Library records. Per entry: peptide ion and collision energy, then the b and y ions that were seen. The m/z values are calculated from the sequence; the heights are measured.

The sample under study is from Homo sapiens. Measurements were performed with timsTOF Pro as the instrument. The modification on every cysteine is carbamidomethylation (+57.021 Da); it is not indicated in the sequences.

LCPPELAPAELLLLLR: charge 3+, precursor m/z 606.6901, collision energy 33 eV
514.371 = 66 "y4"
627.455 = 71 "y5"
740.539 = 100 "y6"
781.391 = 86 "b7"
869.582 = 64 "y7"
940.619 = 57 "y8"
1037.672 = 61 "y9"
1108.709 = 58 "y10"

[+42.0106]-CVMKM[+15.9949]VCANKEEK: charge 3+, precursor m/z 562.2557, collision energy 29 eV
359.690 = 41 "y6++"
561.252 = 27 "b4"
647.336 = 78 "y5"
692.325 = 40 "y11++"
718.373 = 100 "y6"
807.356 = 88 "b6"
878.404 = 36 "y7"
967.387 = 26 "b7"
1038.424 = 47 "b8"

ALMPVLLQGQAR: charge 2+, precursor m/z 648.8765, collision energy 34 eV
316.169 = 56 "b3"
413.222 = 45 "b4"
431.236 = 75 "y4"
559.295 = 54 "y5"
625.374 = 38 "b6"
672.379 = 100 "y6"
785.463 = 78 "y7"
884.531 = 49 "y8"
981.584 = 75 "y9"
1112.625 = 5 "y10"
1122.634 = 43 "b11"